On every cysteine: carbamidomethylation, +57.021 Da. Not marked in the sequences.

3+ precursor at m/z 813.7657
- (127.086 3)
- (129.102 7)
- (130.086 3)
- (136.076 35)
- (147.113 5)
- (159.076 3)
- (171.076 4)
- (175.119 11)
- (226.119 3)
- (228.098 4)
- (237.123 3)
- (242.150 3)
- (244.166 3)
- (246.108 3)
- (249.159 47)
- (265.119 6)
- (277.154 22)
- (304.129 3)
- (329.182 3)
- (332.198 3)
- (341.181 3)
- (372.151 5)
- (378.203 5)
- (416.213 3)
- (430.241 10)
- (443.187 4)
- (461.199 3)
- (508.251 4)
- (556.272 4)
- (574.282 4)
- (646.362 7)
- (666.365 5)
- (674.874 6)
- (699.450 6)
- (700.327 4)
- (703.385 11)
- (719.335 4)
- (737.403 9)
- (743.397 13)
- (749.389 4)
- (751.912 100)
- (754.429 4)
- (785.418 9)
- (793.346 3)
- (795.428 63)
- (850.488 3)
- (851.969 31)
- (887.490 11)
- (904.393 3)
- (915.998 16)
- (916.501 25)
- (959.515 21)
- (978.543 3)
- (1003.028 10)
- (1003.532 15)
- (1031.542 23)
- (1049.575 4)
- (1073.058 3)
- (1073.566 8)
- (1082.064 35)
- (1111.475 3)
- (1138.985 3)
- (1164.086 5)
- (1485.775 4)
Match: LYTGSSGALSPGGPQAQIAPRPASR (confidence 99%)
Modifications: none
Elemental formula: C105H171N33O34
Calculated monoisotopic mass: 2438.2666 Da
Precursor mass error: +3.5 ppm
From protein: EMILIN-1 (EMILIN1, Q9Y6C2)
Protein positions: 31-55
Protein's organism: Homo sapiens
Neutral mass: 2438.275 Da
Order not shown by the fragments: L1-Y2, P14-I18, A19-R21, P22-S24
Labelled peaks: y15^2 (751.912); y16^2 (795.428); a2 (249.159); imm. Y (136.076); y23^2 (1082.064); y17^2 (851.969); y19^2 isotope (916.501); y22^2 (1031.542); b2 (277.154); y20^2 (959.515); y19^2 (915.998); y21^2 isotope (1003.532); y15-NH3^2 (743.397); y18^2 (887.490); y14^2 (703.385); y1 (175.119); y21^2 (1003.028); y4 (430.241); y7-NH3 (737.403); y12^2 (646.362); y13^2 (674.874); int. YT (265.119); b3 (378.203); y6-NH3 (666.365); b8-H2O (719.335); y10-NH3 (1049.575); y7 (754.429); int. TGS-H2O (228.098); int. PGGPQA (508.251); int. TG (159.076); int. PQ (226.119); int. TGS (246.108); int. QI (242.150); int. YT-CO (237.123); y23-H2O^2 (1073.058); y9-NH3 (978.543); y8-NH3 (850.488); int. SGAL (329.182)

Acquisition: The sample under study is from Homo sapiens. The sample: clinical group: histologically normal; time: adult; material: gallbladder; extract: basic reversed-phase peptide fractionation; method: basic reversed-phase fractionation, LTQ Orbitrap Elite; fraction: 12. Peptide fragmentation: HCD.